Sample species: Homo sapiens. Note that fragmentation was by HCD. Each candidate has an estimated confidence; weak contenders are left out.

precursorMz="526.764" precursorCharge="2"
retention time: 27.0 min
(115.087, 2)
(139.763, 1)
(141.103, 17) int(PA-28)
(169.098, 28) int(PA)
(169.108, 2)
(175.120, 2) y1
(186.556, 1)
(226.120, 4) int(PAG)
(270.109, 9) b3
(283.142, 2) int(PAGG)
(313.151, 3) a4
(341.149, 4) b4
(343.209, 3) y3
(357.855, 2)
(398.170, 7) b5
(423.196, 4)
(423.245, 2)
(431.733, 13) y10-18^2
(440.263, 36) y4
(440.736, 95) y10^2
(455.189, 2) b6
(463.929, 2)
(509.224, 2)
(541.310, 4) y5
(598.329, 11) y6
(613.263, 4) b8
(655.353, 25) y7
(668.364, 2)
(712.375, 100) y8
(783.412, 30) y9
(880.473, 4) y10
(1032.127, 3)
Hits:
1) GDPAGGGTPPAR - firm, 99%
Calculated mass: 1051.5047 Da; Matched intensity: 94%; Backbone bonds with an ion: 9 of 11; Residues whose order the peaks leave open: G1-D2, P10-A11